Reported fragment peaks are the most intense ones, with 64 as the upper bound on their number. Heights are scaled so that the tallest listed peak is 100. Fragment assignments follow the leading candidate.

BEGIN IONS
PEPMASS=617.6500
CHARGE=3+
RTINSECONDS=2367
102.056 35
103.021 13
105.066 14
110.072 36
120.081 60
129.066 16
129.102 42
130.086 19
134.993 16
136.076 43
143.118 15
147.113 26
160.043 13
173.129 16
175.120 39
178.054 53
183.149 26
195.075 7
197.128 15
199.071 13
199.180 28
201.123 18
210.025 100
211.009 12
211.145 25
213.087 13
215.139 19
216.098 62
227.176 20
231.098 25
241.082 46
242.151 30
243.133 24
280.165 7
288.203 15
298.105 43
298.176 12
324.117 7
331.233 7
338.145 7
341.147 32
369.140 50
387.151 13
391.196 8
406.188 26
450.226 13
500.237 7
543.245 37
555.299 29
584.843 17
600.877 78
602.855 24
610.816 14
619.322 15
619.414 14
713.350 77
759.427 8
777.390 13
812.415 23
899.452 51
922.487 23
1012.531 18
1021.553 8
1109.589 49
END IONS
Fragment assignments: 175.120 y1 | 406.188 y3 | 543.245 y4 | 713.350 y6 | 812.415 y7 | 899.452 y8 | 450.226 y8^2 | 1012.531 y9 | 1109.589 y10 | 555.299 y10^2 | 387.151 b4 | 500.237 b5 | 610.816 y11-H2O^2 | 759.427 y14-H2O^2 | 241.082 b2-H2O | 298.105 b3-H2O | 369.140 b4-H2O | 102.056 a1 | 231.098 a2 | 242.151 internal GAL | 280.165 internal PLS-H2O | 298.176 internal PLS | 110.072 imm(H)
Proposed sequence: EEGALIEPLSVGIHAC[Carbamidomethyl]R (0.99)
Mods: carbamidomethylation on C16 | Chemical formula: C79H131N23O26S | Mass error: -4.0 ppm | Protein match: Sorbitol dehydrogenase (SORD, Q00796) | Protein positions: 150-166 | Protein's organism: Homo sapiens | Measured neutral mass: 1849.928 Da | Stretches of unproven order: E1-A4, I6-E7, G12-I13, A15-C16

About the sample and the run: Sample from Homo sapiens. Conditions of this sample: material: ejaculated spermatozoa. Dissociation method: HCD.